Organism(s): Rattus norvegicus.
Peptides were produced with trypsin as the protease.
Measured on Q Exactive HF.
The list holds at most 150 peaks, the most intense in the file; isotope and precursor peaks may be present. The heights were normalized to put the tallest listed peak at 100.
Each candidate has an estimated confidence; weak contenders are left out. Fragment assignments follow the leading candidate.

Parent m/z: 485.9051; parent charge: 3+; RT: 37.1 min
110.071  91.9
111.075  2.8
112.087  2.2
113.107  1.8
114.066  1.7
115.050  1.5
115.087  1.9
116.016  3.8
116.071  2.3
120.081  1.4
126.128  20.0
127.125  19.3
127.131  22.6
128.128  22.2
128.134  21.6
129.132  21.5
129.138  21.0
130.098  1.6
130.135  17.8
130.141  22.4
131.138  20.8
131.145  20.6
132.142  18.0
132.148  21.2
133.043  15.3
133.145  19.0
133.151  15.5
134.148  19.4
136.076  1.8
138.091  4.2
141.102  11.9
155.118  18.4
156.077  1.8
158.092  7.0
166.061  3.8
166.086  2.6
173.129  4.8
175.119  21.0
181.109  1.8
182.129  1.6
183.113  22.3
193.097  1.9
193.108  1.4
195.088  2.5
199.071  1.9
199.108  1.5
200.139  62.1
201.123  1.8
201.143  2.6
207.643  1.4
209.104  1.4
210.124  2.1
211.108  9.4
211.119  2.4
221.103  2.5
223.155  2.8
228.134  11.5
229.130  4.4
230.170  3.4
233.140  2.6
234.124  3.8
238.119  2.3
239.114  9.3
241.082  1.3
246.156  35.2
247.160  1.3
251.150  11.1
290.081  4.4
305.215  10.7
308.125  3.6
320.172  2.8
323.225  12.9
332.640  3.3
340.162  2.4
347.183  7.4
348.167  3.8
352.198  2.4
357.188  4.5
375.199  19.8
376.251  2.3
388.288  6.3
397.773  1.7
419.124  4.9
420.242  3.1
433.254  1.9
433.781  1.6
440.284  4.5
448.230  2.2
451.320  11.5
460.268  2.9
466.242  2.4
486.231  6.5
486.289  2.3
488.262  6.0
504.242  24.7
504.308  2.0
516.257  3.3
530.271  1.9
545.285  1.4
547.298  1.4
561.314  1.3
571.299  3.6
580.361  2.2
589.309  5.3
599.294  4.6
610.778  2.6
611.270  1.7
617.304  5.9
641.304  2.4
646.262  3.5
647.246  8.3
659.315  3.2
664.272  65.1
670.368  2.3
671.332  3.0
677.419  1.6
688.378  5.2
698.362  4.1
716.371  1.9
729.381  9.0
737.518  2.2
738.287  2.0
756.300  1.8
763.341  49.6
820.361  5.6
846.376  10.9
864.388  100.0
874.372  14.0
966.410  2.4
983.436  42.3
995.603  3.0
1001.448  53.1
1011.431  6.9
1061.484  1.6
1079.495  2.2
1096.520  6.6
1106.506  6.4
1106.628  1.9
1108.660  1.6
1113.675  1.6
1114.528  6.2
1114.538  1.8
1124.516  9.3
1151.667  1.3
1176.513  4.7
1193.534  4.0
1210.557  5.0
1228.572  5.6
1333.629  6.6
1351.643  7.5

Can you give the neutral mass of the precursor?
Subtract 1.00728 from the m/z and multiply the result by 3: 1454.693 Da.

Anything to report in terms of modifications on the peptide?
Yes - carbamidomethylation on C8.

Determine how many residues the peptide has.
12 residues long.

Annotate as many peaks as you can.
175.119 = y1 +R | 246.156 = y2 +A | 375.199 = y3 +E | 504.242 = y4 +E | 664.272 = y5 +C[Carbamidomethyl] | 332.640 = y5²⁺ | 763.341 = y6 +V | 864.388 = y7 +T | 1001.448 = y8 +H | 1114.528 = y9 +L | 1228.572 = y10 +N | 671.332 = y11²⁺ +L | 228.134 = b2 +NL | 1210.557 = b10 | 641.304 = b11²⁺ +A | 158.092 = y1-NH3 | 229.130 = y2-NH3 | 357.188 = y3-H2O | 486.231 = y4-H2O | 646.262 = y5-H2O | 647.246 = y5-NH3 | 846.376 = y7-H2O | 983.436 = y8-H2O | 1096.520 = y9-H2O | 210.124 = b2-H2O | 211.108 = b2-NH3 | 1193.534 = b10-NH3 | 200.139 = a2 | 173.129 = int(TV-CO) | 183.113 = int(TV-H2O) | 201.123 = int(TV) | 211.119 = int(HT-CO) | 221.103 = int(HT-H2O) | 223.155 = int(LH-CO) | 239.114 = int(HT) | 251.150 = int(LH) | 290.081 = int(C[Carbamidomethyl]E) | 352.198 = int(LHT) | 419.124 = int(C[Carbamidomethyl]EE) | 466.242 = int(NLHT) | 110.071 = H immonium | 112.087 = R-NH3 immonium | 133.043 = C(cam) immonium | 126.128 = reporter ion | 127.125 = reporter ion | 127.131 = reporter ion | 128.128 = reporter ion | 128.134 = reporter ion | 129.132 = reporter ion | 129.138 = reporter ion | 130.135 = reporter ion | 130.141 = reporter ion | 131.138 = reporter ion | 131.145 = reporter ion | 132.142 = reporter ion | 132.148 = reporter ion | 133.145 = reporter ion | 133.151 = reporter ion | 134.148 = reporter ion | 111.075 = H immonium isotope | 201.143 = a2 isotope | 247.160 = y2 isotope

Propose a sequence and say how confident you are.
1. NLNLHTVC[Carbamidomethyl]EEAR (confidence 99%)

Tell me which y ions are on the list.
y1, y2, y3, y4, y5, y6, y7, y8, y9, y10 and y11.

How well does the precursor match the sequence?
The theoretical m/z is 485.9051, which gives an error of -0.1 ppm.

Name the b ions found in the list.
b2, b10 and b11.

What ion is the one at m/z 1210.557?
That peak, m/z 1210.557, is b10: the first 10 residues (NLNLHTVCEE), charge 1+.